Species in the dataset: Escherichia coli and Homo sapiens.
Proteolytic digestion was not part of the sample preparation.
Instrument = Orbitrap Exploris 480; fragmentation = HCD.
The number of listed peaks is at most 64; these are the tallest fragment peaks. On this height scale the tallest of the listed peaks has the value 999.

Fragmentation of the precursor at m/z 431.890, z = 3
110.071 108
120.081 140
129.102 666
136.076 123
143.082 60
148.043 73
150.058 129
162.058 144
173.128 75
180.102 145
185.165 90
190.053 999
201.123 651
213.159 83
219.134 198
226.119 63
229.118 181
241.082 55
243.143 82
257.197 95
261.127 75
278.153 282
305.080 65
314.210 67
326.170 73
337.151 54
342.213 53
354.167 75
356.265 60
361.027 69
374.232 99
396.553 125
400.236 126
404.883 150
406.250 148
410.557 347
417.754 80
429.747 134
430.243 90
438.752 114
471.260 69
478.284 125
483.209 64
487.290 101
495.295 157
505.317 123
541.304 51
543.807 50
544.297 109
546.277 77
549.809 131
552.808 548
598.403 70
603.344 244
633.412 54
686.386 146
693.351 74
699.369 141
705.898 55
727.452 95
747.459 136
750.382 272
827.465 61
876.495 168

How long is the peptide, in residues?
Its length is 10 residues.

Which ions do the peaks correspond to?
y1 +M 150.058
y2 +K 278.153
y3 +K 406.250
y4 +V 505.317
y5 +K 633.412
y6 +N 747.459
y6^2+ 374.232
y7 +E 876.495
y7^2+ 438.752
y8^2+ +L 495.295
y9^2+ +D 552.808
b1 +(ac)-M(ox) 190.053
b2 +D 305.080
y2-17 261.127
y7-18^2+ 429.747
y7-17^2+ 430.243
y9-18^2+ 543.807
y9-17^2+ 544.297
b2-64 241.082
b3-64 354.167
b4-64 483.209
a1 162.058
precursor-64^3+ 410.557
internal NKV 342.213
internal KVK 356.265

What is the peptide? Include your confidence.
(ac)-M(ox)DLENKVKKM
How sure: almost certain

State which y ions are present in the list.
y1, y2, y3, y4, y5, y6, y7, y8 and y9.

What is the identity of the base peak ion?
The peak at m/z 190.053 is assigned to b1, which represents the first residue (M), charge 1+.